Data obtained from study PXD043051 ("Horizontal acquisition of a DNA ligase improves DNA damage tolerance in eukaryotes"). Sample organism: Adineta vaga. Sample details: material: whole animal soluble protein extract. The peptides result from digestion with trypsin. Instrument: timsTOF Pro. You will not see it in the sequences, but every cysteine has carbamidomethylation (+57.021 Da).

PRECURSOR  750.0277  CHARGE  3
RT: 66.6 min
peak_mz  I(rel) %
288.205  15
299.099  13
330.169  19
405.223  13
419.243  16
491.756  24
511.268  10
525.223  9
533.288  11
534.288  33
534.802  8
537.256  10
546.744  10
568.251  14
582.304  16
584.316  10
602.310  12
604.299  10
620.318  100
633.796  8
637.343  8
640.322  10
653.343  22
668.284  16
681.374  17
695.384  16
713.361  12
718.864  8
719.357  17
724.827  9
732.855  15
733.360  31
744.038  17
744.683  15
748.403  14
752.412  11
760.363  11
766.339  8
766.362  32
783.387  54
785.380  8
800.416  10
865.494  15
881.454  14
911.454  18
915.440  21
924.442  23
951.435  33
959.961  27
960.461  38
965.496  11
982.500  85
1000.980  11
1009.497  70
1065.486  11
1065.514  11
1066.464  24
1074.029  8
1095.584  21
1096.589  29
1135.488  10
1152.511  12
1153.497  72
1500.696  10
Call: TEVAPHLYAISDN[Ammonia-loss]AYSNMLR, 75%
Interpreted peaks:
- y5, 620.32
- b9, 982.50
- y10, 1153.50
- y18²⁺, 1009.50
- y6, 783.39
- y17²⁺ isotope, 960.46
- y8, 951.44
- y6-NH3, 766.36
- b14²⁺, 733.36
- y17²⁺, 959.96
- b9²⁺, 491.76
- y9, 1066.46
- y16²⁺, 924.44
- y16-H2O²⁺, 915.44
- b10, 1095.58
- b3, 330.17
- b8, 911.45
- p-H2O³⁺, 744.04
- y3, 419.24
- int. PHLYA, 582.30
- y2, 288.21
- b7, 748.40
- y10-H2O²⁺, 568.25
- int. VAPH, 405.22
- y5-H2O, 602.31
- y18-NH3²⁺, 1000.98
- y4, 533.29
- y19-NH3²⁺, 1065.51
- y13, 1500.70
- y10-H2O, 1135.49
- int. PHLY, 511.27
- b12-H2O²⁺, 640.32
- y9-NH3²⁺, 525.22
- y19²⁺, 1074.03
- y11²⁺, 633.80